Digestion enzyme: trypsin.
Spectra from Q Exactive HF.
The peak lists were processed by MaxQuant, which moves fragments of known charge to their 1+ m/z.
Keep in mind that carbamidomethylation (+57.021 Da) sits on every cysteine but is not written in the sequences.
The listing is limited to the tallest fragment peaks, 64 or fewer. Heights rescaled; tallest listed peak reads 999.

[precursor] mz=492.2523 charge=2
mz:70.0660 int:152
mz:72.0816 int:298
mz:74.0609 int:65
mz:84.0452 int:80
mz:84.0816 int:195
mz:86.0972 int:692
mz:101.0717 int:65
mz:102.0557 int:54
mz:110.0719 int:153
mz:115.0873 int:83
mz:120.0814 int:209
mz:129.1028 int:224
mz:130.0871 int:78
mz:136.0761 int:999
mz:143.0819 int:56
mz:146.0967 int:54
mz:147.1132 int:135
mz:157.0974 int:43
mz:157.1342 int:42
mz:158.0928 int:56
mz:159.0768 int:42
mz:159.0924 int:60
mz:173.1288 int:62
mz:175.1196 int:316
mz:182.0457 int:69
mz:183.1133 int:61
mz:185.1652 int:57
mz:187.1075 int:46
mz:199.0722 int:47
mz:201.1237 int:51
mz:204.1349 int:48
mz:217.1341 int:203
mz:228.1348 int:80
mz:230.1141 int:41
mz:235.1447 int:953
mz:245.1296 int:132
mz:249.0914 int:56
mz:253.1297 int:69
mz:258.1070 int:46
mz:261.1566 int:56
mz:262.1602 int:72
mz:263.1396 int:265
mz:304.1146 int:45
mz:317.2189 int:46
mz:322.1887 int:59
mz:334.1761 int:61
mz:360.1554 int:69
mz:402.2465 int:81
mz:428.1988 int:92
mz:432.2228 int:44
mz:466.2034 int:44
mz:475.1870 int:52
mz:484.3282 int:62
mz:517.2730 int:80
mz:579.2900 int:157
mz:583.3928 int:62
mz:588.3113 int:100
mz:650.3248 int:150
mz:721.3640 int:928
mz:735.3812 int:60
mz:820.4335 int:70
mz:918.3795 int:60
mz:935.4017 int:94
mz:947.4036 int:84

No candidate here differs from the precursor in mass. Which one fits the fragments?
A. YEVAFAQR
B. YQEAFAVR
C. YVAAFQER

Option: C; peptide: YVAAFQER. For the b and y ions, the match counts are 2 for A, 2 for B and 8 for C.

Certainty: confident
Ions assigned: 175.1196 y1 | 432.2228 y3 | 579.2900 y4 | 650.3248 y5 | 721.3640 y6 | 820.4335 y7 | 263.1396 b2 | 334.1761 b3 | 158.0928 y1-NH3 | 245.1296 b2-H2O | 235.1447 a2 | 115.0873 int. AA-CO | 143.0819 int. AA | 230.1141 int. QE-CO | 258.1070 int. QE | 72.0816 imm. V | 84.0452 imm. E-H2O | 101.0717 imm. Q | 102.0557 imm. E | 120.0814 imm. F | 136.0761 imm. Y